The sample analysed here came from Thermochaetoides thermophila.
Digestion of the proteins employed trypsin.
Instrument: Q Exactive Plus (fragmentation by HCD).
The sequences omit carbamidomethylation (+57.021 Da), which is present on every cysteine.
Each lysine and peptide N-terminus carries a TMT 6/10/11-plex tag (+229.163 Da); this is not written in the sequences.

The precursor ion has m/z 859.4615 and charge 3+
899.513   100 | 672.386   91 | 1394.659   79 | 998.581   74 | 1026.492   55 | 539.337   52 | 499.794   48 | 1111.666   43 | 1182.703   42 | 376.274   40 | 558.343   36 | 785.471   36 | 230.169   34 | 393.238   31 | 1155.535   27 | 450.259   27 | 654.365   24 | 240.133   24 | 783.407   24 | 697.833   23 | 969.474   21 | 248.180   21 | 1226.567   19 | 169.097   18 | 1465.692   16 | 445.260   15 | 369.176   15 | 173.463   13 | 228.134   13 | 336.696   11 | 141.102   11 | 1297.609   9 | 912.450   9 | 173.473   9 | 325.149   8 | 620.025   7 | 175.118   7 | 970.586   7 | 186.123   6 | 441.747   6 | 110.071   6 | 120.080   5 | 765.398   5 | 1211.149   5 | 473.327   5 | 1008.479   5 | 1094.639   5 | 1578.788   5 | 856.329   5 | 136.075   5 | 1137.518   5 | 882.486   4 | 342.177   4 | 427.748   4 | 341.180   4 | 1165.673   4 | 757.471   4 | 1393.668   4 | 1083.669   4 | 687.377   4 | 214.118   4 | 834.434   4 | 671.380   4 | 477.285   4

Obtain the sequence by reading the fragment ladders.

The precursor's neutral mass is 2575.363 Da, given m/z 859.4615 and charge 3+.

y ions read from the C-terminal end; the starting point is water plus a proton (19.018):
y1 376.274: +357.256 = K(+229.16)
y2 539.337: +163.063 = Y
y3 654.365: +115.028 = D
y4 783.407: +129.042 = E
y5 912.450: +129.043 = E
y6 969.474: +57.024 = G
y7 1026.492: +57.018 = G
y8 1155.535: +129.043 = E
y9 1226.567: +71.032 = A
y10 1297.609: +71.042 = A
y11 1394.659: +97.050 = P
y12 1465.692: +71.033 = A
y13 1578.788: +113.096 = L/I
MH+ - last y ion: 997.58 = unidentified residues

b-ion series, N-terminus onward, starting at 1.007 (a proton):
b? 445.260: +444.253 = a gap consistent with N + T, or Q + S, after taking off the terminal +229.16
b? 558.343: +113.083 = L/I
b? 672.386: +114.043 = N
b? 785.471: +113.085 = L/I
b? 899.513: +114.042 = N
b? 998.581: +99.068 = V
b? 1111.666: +113.085 = L/I
b? 1182.703: +71.037 = A

So far the sequence reads [gap 444.253]LNLNVLAPAAEGGEEDYK, with masses in place of the unread parts. Mass does not tell L from I, so L stands for either.

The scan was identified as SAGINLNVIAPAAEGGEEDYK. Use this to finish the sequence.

[TMT6plex]-SAG weighs 444.254, for the gap of 444.253.
The whole peptide comes to 2575.354 Da, against 2575.363 measured.

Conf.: highly likely
Fragment annotation: 899.51 b(7), 672.39 b(5), 1394.66 y(11), 998.58 b(8), 1026.49 y(7), 539.34 y(2), 1111.67 b(9), 1182.70 b(10), 376.27 y(1), 558.34 b(4), 785.47 b(6), 230.17 tag ion, 1155.54 y(8), 654.37 y(3), 240.13 int APA, 783.41 y(4), 697.83 y(11)²⁺, 969.47 y(6), 1226.57 y(9), 169.10 int AP, 1465.69 y(12), 445.26 b(3), 369.18 int PAAE, 228.13 int IN, 141.10 int AP-CO, 1297.61 y(10), 912.45 y(5), 970.59 a(8), 186.12 int NV-CO, 765.40 y(4)-H2O, 1008.48 y(7)-H2O, 1094.64 b(9)-NH3, 1578.79 y(13), 136.08 imm. Y, 1137.52 y(8)-H2O, 882.49 b(7)-NH3, 342.18 int NLN, 1165.67 b(10)-NH3, 757.47 a(6), 1083.67 a(9), 214.12 int NV